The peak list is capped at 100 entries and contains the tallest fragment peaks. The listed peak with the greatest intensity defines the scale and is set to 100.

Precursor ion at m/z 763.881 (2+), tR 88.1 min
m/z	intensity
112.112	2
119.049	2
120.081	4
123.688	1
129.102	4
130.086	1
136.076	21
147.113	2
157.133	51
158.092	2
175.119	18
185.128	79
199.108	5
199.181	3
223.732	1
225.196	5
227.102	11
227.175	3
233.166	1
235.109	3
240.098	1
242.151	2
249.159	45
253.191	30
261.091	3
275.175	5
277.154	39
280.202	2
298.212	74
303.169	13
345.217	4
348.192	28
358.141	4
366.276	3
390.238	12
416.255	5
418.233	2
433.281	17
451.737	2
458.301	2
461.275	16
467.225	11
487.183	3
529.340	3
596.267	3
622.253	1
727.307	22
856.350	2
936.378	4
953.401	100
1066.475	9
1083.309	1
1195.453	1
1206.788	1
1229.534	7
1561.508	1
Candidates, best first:
  AIIYIPEMEYER - firm
Modifications: none
Monoisotopic mass: 1525.7487 Da
Explained intensity: 79%
Backbone bonds with an ion: 9 of 11
From protein: Adhesin domain-containing protein (BG04_2071, A0A0B6AKK2)
Position in protein: 178-189
Species: Priestia megaterium
Order not shown by the fragments: A1-I2, Y10-E11
Annotated peaks: 175.12 -> y1, 467.23 -> y3, 596.27 -> y4, 727.31 -> y5, 856.35 -> y6, 953.40 -> y7, 185.13 -> b2, 298.21 -> b3, 461.28 -> b4, 158.09 -> y1-NH3, 936.38 -> y7-NH3, 280.20 -> b3-H2O, 157.13 -> a2, 433.28 -> a4, 199.11 -> internal-PE-CO, 199.18 -> internal-II-CO, 227.10 -> internal-PE, 227.18 -> internal-II, 249.16 -> internal-IY-CO, 261.09 -> internal-EM, 277.15 -> internal-IY, 358.14 -> internal-PEM, 390.24 -> internal-IIY, 487.18 -> internal-PEME, 136.08 -> imm Y

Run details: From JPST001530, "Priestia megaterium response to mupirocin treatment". The specimen is from Priestia megaterium NBRC 15308 = ATCC 14581. Sample details: strain: NBRC 15308 (ATCC 14581). Digest: trypsin. Run on Q Exactive.